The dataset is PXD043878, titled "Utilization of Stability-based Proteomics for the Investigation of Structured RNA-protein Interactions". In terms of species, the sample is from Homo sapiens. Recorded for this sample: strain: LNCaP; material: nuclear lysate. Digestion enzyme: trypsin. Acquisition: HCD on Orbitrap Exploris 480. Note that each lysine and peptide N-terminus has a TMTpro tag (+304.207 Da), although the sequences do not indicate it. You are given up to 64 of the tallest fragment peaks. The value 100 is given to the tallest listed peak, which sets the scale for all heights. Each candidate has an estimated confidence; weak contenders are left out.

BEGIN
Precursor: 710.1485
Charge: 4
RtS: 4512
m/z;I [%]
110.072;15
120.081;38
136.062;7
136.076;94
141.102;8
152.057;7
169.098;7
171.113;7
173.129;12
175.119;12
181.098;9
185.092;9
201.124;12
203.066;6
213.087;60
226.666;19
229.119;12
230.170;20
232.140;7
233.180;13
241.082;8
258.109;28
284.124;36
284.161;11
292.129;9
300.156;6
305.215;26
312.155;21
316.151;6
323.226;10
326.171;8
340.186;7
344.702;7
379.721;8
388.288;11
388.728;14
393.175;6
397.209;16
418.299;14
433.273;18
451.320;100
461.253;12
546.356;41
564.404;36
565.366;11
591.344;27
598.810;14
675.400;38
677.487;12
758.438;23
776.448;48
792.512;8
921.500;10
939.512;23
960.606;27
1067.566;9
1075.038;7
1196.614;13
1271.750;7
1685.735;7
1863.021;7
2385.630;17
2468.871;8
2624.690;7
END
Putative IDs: {"GAIETYQEVASLPDVPADLLK": "firm"}
Modifications: only the fixed ones
Chemical formula: C116[13C]14H211N25[15N]4O40
Theoretical neutral mass: 2836.5719 Da
Error: -2.5 ppm
Intensity explained: 68%
Species: Homo sapiens
Precursor neutral mass: 2836.565 Da
Annotated peaks: Imm-Y at 136.076, int PA-CO at 141.102, int PA at 169.098, int VA at 171.113, int SL-CO at 173.129, int PD-CO at 185.092, int SL at 201.124, int PD at 213.087, int EV at 229.119, int QE at 258.109, int PAD at 284.124, int YQ at 292.129, int EVA at 300.156, tag ion at 305.215, int PDV at 312.155, int LPD at 326.171, int TYQ at 393.175, int PADL at 397.209, b2 at 433.273, y1 at 451.320, b3 at 546.356, y2 at 564.404, b4 at 675.400, y3 at 677.487, b5-H2O at 758.438, b5 at 776.448, y4 at 792.512, b6-H2O at 921.500, b6 at 939.512, y6 at 960.606, b7 at 1067.566, b8 at 1196.614, y9 at 1271.750